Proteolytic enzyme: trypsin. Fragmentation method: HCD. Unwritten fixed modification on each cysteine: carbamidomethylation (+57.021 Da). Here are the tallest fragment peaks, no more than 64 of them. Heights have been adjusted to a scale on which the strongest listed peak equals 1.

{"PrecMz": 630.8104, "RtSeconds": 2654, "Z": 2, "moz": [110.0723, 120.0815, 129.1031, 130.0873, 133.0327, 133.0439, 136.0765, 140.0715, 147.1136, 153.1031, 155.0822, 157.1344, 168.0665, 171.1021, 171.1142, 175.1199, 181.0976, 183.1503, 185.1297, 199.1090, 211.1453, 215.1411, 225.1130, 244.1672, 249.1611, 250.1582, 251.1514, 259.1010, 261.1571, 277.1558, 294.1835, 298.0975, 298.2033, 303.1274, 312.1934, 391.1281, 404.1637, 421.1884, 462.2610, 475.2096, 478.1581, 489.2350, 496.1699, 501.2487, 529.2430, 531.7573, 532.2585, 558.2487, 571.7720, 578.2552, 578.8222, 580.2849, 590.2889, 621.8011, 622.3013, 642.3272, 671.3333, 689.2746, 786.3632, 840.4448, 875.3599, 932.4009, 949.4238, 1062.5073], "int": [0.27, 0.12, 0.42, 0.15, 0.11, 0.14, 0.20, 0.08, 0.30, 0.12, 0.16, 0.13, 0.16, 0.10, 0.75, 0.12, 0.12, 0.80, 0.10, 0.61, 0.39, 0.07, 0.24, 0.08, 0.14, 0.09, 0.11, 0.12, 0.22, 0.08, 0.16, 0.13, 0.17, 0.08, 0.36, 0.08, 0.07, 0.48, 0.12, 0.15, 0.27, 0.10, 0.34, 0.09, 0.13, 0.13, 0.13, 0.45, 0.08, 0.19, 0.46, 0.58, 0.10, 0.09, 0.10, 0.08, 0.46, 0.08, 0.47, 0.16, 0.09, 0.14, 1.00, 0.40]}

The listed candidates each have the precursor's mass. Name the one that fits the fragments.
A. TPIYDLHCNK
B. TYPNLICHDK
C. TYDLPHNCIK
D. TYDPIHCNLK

A

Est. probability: 0.99
Peak assignments:
147.1136 y_1
261.1571 y_2
421.1884 y_3
558.2487 y_4
671.3333 y_5
786.3632 y_6
949.4238 y_7
1062.5073 y_8
531.7573 y_8++
580.2849 y_9++
199.1090 b_2
312.1934 b_3
590.2889 b_5
129.1031 y_1-H2O
130.0873 y_1-NH3
404.1637 y_3-NH3
932.4009 y_7-NH3
571.7720 y_9-NH3++
181.0976 b_2-H2O
294.1835 b_3-H2O
171.1142 a_2
621.8011 prec-H2O++
622.3013 prec-NH3++
183.1503 PI-CO internal
211.1453 PI internal
249.1611 IY-CO internal
251.1514 LH internal
277.1558 IY internal
298.0975 HC internal
489.2350 PIYD internal
529.2430 YDLH internal
110.0723 immonium H
133.0439 immonium C(cam)
136.0765 immonium Y
532.2585 y_8++ isotope